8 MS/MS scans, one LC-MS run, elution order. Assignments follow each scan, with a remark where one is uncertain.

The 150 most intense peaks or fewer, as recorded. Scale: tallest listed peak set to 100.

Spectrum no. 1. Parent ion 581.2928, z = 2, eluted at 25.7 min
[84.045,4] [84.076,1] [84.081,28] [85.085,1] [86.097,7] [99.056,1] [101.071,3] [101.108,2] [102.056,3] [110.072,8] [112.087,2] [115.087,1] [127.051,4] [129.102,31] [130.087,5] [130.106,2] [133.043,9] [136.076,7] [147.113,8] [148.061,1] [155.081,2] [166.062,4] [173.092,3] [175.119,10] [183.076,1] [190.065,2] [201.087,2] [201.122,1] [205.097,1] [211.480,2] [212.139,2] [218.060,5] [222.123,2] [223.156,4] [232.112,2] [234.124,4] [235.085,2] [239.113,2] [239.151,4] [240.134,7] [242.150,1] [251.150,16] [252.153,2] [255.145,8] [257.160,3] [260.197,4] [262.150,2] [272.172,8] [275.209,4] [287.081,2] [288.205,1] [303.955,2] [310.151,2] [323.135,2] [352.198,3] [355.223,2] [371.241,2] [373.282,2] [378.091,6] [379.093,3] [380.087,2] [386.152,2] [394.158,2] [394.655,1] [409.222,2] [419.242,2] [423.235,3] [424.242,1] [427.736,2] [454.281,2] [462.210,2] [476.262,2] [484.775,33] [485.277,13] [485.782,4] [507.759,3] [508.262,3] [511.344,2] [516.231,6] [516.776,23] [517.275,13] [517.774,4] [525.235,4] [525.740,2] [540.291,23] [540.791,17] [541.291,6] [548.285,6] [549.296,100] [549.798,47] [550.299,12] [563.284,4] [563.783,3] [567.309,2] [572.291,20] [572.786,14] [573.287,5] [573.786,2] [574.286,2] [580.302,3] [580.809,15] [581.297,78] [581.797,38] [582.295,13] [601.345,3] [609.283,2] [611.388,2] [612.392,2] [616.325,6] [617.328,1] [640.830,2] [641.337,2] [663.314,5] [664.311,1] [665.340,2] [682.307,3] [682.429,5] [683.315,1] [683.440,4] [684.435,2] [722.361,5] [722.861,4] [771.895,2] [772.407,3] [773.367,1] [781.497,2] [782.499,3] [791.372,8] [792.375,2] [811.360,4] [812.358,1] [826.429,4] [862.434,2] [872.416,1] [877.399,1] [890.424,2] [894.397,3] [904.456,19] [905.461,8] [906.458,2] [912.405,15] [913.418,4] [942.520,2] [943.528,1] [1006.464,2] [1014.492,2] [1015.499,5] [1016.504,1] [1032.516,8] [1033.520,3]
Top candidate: QQLEEEEKK selected as M+1
Chance of being right: 75%
Measured neutral mass: 1160.571 Da (M+1 peak)
What each peak is:
mz,ion
129.102,y1-H2O
84.081,imm(K-NH3)
572.291,p-NH3++
904.456,y7
147.113,y1
905.461,y7 13C
1032.516,y8
791.372,y6
86.097,imm(L/I)
130.087,y1-NH3
1015.499,y8-NH3
84.045,imm(E-H2O)
275.209,y2
102.056,imm(E)
101.071,a1
508.262,y8-H2O++ 13C
1033.520,y8 13C
352.198,b3-H2O
507.759,y8-H2O++
792.375,y6 13C
906.458,y7 13C2
101.108,imm(K)
1014.492,b8
239.113,b2-H2O
130.106,y1-H2O 13C
1016.504,y8-NH3 13C
773.367,y6-H2O
85.085,imm(K-NH3) 13C

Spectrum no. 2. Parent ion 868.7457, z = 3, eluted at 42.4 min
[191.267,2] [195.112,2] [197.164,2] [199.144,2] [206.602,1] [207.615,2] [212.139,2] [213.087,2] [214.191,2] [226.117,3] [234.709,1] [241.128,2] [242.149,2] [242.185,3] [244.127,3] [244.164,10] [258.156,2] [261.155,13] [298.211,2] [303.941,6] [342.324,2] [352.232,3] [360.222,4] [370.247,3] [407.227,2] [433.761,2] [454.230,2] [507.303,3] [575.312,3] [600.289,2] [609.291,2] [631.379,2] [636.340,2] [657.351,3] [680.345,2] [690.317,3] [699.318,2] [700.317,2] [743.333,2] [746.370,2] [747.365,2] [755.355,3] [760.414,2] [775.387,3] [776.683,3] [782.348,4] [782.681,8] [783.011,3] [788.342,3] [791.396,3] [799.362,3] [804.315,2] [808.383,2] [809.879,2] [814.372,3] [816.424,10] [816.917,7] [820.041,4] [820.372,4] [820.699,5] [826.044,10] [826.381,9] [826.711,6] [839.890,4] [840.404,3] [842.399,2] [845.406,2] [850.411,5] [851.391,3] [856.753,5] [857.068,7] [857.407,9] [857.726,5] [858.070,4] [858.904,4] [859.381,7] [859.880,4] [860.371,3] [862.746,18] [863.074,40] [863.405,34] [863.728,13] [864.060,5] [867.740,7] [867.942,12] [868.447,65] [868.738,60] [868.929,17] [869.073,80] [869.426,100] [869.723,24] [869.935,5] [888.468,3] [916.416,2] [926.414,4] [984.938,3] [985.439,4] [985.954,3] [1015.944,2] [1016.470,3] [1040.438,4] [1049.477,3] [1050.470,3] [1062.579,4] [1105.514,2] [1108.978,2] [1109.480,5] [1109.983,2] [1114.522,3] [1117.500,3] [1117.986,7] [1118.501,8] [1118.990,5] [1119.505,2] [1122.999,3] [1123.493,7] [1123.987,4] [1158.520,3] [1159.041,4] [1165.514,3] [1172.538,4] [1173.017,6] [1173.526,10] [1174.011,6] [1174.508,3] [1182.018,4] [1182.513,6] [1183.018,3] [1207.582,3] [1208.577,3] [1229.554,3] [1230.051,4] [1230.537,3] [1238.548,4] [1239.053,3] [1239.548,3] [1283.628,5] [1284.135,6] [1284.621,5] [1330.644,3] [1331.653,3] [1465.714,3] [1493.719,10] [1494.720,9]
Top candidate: KIQHELEEAEERADIAESQVNK with a calcium ion in place of two protons (+37.947 Da) (unlocalised)
Chance of being right: 45%
Could also be: KLQHELEEAEERADIAESQVNK with a calcium ion in place of two protons (+37.947 Da) (unlocalised) (45%)
The sequence fits with Ile and with Leu.
Measured neutral mass: 2603.215 Da
What each peak is for the first candidate:
mz,ion
869.073,p+++ 13C
868.738,p+++
863.074,p-NH3+++
863.405,p-NH3+++ 13C
862.746,p-H2O+++
261.155,y2
826.044,y21+++
1173.526,y20-NH3++
826.381,y21+++ 13C
1117.986,y19++
1123.493,b19++ 13C
826.711,y21+++ 13C2
1182.513,y20++ 13C
1173.017,y20-H2O++
1109.480,y19-NH3++
1123.987,b19++ 13C2
1230.051,b21++ 13C
985.439,y17++ 13C
360.222,y3
1182.018,y20++
1172.538,b20++
1238.548,y21++
1040.438,y18-H2O++
1049.477,y18++
370.247,b3
507.303,b4
1208.577,b10 13C
1183.018,y20++ 13C2
1239.053,y21++ 13C
1122.999,b19++
1229.554,b21++
788.342,y20+++
984.938,y17++
575.312,y5
352.232,b3-H2O
1207.582,b10
775.387,y7
244.127,y2-NH3
242.185,b2
888.468,y8
690.317,y12-H2O++
799.362,y14++
1239.548,y21++ 13C2
1108.978,y19-H2O++
699.318,y12++
636.340,b5
1109.983,y19-NH3++ 13C
214.191,a2

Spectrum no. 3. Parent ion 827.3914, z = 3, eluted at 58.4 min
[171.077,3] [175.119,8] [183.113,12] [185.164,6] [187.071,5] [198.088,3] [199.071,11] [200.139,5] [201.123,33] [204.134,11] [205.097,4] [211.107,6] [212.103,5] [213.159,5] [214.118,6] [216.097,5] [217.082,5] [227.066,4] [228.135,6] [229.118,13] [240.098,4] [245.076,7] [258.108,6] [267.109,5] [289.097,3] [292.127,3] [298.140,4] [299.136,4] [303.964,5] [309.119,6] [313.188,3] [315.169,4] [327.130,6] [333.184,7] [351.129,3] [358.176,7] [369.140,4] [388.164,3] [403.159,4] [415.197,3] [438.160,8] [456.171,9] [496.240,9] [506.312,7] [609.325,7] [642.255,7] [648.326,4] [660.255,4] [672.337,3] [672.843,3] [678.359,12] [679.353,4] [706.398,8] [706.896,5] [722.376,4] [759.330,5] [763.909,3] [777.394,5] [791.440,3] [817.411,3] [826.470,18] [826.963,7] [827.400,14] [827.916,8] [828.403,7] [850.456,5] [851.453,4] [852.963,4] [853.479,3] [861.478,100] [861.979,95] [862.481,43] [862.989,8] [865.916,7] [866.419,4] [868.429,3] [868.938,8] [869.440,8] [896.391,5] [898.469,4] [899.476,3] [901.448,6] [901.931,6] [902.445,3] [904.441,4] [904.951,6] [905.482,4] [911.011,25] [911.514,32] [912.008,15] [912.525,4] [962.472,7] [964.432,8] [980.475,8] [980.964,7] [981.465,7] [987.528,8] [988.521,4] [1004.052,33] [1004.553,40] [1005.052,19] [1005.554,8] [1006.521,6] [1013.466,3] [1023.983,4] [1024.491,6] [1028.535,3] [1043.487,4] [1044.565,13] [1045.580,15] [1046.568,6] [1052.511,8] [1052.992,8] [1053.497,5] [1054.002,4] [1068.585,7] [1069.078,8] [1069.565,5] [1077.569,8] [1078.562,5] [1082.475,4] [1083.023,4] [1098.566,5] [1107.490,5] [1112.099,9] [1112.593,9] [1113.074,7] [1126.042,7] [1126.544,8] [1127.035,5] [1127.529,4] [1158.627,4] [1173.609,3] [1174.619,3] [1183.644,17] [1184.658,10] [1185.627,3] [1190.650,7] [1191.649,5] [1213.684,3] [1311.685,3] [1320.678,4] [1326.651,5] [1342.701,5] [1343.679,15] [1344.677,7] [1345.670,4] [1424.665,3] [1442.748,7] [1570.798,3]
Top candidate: EVFGSGTAC[+57.0215]QVC[+57.0215]PVHQILYEGK selected as M+1
Chance of being right: 70%
Could also be: EVFGSGTAC[+57.0215]Q[+0.9840]VC[+57.0215]PVHQILYEGK (10%)
The 1 Da shift has two readings: isotope or deamidation.
Measured neutral mass: 2479.152 Da (M+1 peak)
What each peak is for the first candidate:
mz,ion
201.123,a2
1183.644,y10
1343.679,y11
229.118,b2
204.134,y2
1184.658,y10 13C
496.240,y4
987.528,y8
1052.511,y19++
980.475,y17++
1126.544,y20++ 13C
1344.677,y11 13C
609.325,y5
1068.585,y9-H2O
865.916,y14++
1442.748,y12
1126.042,y20++
358.176,b3-H2O
1024.491,y18++ 13C
901.448,y15++
211.107,b2-H2O
1069.565,y9-NH3
777.394,y13-NH3++
1127.035,y20++ 13C2
850.456,y7
1326.651,y11-NH3
1127.529,y20++ 13C3
866.419,y14++ 13C
851.453,y7 13C
1023.983,y18++
1043.487,y19-H2O++
315.169,y3-H2O
1345.670,y11 13C2
1570.798,y13
415.197,b4-H2O
672.337,y11++
292.127,int. FGS
388.164,int. C[+57.0215]QV
672.843,y11++ 13C

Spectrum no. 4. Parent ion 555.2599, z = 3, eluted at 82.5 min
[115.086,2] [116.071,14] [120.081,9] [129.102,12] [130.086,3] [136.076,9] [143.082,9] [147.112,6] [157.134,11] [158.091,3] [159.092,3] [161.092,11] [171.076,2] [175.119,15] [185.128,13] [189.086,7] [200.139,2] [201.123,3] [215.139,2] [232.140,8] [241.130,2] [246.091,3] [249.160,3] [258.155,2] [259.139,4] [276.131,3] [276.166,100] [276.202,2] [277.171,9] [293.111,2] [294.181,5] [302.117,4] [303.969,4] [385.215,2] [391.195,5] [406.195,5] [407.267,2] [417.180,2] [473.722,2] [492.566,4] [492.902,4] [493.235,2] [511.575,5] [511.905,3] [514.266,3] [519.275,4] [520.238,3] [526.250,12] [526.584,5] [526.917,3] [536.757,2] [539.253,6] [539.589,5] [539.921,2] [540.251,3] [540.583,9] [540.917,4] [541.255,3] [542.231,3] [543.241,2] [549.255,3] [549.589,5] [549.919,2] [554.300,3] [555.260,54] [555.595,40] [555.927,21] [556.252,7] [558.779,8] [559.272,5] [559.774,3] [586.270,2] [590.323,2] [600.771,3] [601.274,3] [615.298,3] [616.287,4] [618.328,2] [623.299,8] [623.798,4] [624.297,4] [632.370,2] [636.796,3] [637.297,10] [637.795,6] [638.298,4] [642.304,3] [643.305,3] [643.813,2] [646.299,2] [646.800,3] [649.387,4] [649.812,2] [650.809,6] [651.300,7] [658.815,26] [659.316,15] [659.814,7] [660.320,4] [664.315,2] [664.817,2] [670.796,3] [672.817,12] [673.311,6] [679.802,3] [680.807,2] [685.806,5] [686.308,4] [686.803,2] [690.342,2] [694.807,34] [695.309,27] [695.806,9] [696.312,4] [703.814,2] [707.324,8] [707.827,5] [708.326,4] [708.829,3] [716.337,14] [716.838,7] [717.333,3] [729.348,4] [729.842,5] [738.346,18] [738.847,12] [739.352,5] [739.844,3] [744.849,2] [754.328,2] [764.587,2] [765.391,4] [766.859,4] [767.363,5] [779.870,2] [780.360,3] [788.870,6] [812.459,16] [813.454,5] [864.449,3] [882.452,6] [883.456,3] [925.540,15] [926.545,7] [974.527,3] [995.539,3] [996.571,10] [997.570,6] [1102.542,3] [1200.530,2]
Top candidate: no confident match
Measured neutral mass: 1662.758 Da

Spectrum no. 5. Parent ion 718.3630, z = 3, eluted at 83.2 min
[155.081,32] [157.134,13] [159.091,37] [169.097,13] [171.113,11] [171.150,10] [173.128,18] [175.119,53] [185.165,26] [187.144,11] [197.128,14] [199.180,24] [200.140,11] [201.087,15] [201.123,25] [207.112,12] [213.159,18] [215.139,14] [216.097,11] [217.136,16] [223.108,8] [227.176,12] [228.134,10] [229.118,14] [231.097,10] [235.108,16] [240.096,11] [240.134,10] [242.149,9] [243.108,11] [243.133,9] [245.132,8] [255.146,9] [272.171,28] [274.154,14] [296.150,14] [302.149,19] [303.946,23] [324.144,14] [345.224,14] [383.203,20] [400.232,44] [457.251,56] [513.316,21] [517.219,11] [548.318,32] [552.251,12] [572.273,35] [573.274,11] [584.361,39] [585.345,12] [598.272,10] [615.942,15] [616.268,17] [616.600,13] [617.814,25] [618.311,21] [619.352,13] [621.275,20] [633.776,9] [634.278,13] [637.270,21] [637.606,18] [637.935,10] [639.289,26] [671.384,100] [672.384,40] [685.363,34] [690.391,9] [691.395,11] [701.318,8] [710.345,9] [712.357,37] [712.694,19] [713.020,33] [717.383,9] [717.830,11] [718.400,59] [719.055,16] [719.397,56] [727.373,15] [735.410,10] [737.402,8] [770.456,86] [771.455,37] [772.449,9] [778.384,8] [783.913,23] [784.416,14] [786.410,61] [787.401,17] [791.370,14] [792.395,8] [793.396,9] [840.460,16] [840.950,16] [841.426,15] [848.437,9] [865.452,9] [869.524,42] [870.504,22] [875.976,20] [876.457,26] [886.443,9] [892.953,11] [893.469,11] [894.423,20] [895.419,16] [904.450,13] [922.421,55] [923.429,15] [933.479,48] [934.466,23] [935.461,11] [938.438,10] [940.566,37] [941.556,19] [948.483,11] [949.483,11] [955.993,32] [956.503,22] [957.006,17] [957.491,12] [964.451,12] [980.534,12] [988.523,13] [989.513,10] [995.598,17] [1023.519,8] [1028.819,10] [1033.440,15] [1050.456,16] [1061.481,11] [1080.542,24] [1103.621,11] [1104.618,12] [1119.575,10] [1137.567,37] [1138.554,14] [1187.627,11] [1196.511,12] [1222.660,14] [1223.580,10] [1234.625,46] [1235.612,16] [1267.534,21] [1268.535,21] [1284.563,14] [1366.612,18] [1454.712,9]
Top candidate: QNC[+57.0215]ALLEQAYAVVSALPQR plus a sodium ion in place of a proton (+21.982 Da), site not determined
Chance of being right: 90%
Measured neutral mass: 2152.067 Da
What each peak is:
mz,ion
671.384,y6
770.456,y7
175.119,y1
400.232,y3
869.524,y8
672.384,y6 13C
584.361,y5
940.566,y9
771.455,y7 13C
712.357,p-H2O+++
955.993,y17++
783.913,y14++
956.503,y17++ 13C
1267.534,b11-NH3
1268.535,b11-NH3 13C
513.316,y4
875.976,y16++
383.203,y3-NH3
712.694,p-H2O+++ 13C
1366.612,b12-NH3
957.006,y17++ 13C2
840.460,y15++
1050.456,b9
727.373,y13++
1033.440,b9-NH3
784.416,y14++ 13C
1284.563,b11
1104.618,y10 13C
1196.511,b10-NH3
243.108,b2
1103.621,y10

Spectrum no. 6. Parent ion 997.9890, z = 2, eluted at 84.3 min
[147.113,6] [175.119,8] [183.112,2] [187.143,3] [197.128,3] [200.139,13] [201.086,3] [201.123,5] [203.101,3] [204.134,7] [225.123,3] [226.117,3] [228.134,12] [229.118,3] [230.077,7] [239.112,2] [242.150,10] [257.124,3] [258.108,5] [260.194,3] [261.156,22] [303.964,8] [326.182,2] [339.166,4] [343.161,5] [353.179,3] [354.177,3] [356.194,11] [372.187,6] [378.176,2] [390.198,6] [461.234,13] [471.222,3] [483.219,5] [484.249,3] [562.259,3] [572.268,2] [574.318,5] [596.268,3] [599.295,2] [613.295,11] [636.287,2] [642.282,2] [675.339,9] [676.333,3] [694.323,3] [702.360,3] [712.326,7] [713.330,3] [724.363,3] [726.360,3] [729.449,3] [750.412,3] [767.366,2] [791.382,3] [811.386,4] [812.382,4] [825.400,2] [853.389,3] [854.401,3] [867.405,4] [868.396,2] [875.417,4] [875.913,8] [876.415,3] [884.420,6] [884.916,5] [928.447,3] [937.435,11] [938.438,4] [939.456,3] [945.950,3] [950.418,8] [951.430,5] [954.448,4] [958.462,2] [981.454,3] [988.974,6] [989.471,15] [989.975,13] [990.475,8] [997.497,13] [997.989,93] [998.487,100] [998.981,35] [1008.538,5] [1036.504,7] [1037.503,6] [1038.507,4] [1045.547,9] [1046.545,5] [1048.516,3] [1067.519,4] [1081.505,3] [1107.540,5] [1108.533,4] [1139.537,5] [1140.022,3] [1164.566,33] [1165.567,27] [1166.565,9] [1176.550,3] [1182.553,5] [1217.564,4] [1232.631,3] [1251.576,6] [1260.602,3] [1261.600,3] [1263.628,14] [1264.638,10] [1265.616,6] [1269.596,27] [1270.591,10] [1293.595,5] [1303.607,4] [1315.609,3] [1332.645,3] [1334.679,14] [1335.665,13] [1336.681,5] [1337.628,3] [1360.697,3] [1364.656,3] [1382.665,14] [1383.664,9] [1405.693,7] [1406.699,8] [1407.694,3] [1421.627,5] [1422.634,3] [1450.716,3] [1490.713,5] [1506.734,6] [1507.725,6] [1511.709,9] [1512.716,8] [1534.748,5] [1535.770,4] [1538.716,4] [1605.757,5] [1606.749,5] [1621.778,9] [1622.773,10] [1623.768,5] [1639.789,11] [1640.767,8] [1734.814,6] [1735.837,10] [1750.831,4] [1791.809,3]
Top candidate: NLQQEISDLTEQIAEGGK with a sodium ion in place of a proton (+21.982 Da); the site is not settled
Chance of being right: 90%
Measured neutral mass: 1993.963 Da
What each peak is:
mz,ion
998.487,p++ 13C
997.989,p++
998.981,p++ 13C2
1164.566,y11-H2O
1165.567,y11-H2O 13C
1269.596,y12
261.156,y3
989.471,p-NH3++
1382.665,y13
989.975,p-NH3++ 13C
461.234,y5
200.139,a2
228.134,b2
613.295,b5
1639.789,y15
356.194,b3
937.435,y9-NH3
1622.773,y15-NH3
1270.591,y12 13C
242.150,int. LQ
1511.709,y14
1621.778,y15-H2O
1383.664,y13 13C
1166.565,y11-H2O 13C2
875.913,y16-NH3++
1512.716,y14 13C
990.475,p-NH3++ 13C2
204.134,y2
1506.734,a13
1734.814,b15
988.974,p-H2O++
147.113,y1
390.198,y4
1507.725,a13 13C
372.187,y4-H2O
1251.576,y12-H2O
884.420,y16++
1606.749,b14 13C
1534.748,b13
201.123,int. IS
1182.553,y11
884.916,y16++ 13C
1605.757,b14
574.318,y6
1623.768,y15-NH3 13C
1293.595,b11
1421.627,b12
258.108,int. QE
339.166,b3-NH3
938.438,y9-NH3 13C
1067.519,y10
954.448,y9
811.386,y15-H2O++
1750.831,y16-NH3
875.417,y16-H2O++
853.389,y8
876.415,y16-NH3++ 13C
1422.634,b12 13C
484.249,b4
229.118,int. DL
1364.656,y13-H2O
596.268,b5-NH3
201.086,int. AE
1791.809,b16
928.447,b8
257.124,int. QQ
183.112,int. IS-H2O

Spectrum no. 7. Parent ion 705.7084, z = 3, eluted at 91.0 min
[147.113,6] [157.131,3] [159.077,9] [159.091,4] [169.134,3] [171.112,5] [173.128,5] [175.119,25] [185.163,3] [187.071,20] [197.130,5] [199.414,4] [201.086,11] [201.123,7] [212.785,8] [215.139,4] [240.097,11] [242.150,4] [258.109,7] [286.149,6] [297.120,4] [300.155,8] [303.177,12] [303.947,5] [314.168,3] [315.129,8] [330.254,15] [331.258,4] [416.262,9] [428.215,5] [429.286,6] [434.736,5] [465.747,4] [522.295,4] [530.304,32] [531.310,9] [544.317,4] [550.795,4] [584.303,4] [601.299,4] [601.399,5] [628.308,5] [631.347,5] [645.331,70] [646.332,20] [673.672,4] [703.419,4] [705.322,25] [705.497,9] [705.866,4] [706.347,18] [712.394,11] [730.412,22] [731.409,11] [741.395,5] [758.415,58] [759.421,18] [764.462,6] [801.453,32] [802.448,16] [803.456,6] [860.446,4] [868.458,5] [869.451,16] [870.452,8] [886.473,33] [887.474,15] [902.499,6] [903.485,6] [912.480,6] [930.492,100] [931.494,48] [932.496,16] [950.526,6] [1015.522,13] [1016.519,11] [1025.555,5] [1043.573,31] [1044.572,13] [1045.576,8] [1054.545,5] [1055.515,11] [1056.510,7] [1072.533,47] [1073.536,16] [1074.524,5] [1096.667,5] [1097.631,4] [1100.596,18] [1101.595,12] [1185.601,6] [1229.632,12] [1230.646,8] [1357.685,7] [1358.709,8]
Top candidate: no confident match
Measured neutral mass: 2114.103 Da

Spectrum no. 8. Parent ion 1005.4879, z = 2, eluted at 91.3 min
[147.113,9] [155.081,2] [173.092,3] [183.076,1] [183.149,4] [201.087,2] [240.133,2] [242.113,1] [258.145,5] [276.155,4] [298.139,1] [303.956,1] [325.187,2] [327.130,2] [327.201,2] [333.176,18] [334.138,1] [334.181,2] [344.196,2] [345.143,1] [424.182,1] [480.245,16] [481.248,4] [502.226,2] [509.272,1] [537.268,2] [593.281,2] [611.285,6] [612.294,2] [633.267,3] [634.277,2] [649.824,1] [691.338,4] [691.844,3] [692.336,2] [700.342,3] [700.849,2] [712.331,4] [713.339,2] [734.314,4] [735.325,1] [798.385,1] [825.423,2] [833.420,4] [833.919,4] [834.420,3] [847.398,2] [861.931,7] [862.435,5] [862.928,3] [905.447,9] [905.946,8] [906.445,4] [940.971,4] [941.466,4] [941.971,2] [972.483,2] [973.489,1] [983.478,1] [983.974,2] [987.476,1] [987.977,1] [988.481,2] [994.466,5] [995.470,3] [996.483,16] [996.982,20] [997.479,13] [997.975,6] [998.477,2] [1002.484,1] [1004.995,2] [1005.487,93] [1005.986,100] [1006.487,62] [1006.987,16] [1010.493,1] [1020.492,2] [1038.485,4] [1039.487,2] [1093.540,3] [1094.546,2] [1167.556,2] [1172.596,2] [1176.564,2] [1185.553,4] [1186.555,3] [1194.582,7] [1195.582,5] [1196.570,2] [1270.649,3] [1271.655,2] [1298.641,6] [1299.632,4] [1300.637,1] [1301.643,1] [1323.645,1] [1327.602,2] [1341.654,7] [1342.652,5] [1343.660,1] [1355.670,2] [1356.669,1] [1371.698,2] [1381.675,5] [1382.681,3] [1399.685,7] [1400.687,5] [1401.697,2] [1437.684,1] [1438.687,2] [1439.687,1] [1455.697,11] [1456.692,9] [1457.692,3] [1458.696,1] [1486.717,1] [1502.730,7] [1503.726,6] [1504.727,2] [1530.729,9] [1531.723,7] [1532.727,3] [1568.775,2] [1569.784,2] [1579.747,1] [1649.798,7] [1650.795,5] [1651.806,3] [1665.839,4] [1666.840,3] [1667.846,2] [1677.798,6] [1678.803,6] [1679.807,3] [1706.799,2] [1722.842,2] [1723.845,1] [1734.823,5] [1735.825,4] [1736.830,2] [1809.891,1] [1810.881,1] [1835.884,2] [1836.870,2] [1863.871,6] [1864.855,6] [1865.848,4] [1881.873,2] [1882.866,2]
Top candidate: no reliable match
Measured neutral mass: 2008.961 Da

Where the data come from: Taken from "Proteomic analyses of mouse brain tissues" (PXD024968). Derived from Mus musculus. Tissue proteins run briefly into an SDS-PAGE gel, single band excised, trypsin digested; label-free shotgun LC-MS/MS on a Q Exactive HF; Mascot search against mouse SwissProt. The sample was digested using trypsin. Spectra were recorded on Q Exactive HF using HCD fragmentation.